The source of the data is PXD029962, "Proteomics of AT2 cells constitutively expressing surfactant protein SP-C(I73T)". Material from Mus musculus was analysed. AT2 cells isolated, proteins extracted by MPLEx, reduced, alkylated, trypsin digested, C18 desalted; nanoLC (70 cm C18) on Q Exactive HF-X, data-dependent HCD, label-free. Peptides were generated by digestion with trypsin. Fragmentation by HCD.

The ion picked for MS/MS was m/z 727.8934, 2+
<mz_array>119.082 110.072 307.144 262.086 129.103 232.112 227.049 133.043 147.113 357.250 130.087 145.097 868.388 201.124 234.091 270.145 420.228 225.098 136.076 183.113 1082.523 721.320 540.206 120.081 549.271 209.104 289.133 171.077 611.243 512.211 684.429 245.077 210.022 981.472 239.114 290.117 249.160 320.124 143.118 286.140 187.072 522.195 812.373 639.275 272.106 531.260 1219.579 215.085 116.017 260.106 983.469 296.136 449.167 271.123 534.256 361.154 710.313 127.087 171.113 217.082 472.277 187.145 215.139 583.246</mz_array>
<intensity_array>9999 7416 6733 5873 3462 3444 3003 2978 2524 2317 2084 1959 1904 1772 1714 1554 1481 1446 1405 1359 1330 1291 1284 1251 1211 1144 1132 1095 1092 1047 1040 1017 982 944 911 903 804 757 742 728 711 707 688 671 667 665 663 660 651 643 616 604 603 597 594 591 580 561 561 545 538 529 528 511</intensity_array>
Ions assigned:
| m/z | ion |
|---|---|
| 147.11 | y1 +K |
| 357.25 | y3 +PL |
| 472.28 | y4 +D |
| 684.43 | y6 +VL |
| 129.10 | y1-H2O |
| 130.09 | y1-NH3 |
| 583.25 | b5-H2O |
| 201.12 | a2 |
Proposed sequence: EVEENGIVLDPLK
Conf.: very likely
Other contenders: nothing close
PTMs: none; Calculated mass: 1453.7664 Da; Precursor mass error: +4.0 ppm; Matched intensity: 14%